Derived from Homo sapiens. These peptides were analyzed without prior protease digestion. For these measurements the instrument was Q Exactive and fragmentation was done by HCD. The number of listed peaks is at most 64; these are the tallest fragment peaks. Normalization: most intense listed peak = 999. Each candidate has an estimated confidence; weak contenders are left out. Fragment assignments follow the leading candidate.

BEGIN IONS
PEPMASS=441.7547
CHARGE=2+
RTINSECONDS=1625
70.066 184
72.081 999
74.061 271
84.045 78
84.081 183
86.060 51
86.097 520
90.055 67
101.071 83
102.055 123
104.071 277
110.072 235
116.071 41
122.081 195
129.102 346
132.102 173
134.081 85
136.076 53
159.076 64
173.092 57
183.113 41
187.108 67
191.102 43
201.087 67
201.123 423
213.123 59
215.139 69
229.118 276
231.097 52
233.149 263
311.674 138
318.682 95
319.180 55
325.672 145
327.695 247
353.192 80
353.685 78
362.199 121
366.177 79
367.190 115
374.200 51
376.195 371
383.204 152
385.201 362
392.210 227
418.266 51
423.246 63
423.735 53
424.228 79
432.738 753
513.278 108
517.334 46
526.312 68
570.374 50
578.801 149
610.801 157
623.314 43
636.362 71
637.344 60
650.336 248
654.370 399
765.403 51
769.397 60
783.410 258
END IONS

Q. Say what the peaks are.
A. 132.102 (y1 +L) | 418.266 (y4 +ASK) | 517.334 (y5 +V) | 229.118 (b2 +VE) | 366.177 (b3 +H) | 623.314 (b6 +VAS) | 201.123 (a2) | 72.081 (immonium V) | 84.045 (immonium E-H2O) | 84.081 (immonium K-NH3) | 86.097 (immonium L/I) | 102.055 (immonium E) | 110.072 (immonium H)

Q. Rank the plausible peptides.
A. VEHVASKL 98%

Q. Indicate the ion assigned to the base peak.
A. The m/z 72.081 peak is immonium V, meaning the immonium ion of valine.

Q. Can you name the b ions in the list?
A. b2, b3 and b6.

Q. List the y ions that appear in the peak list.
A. y1, y4 and y5.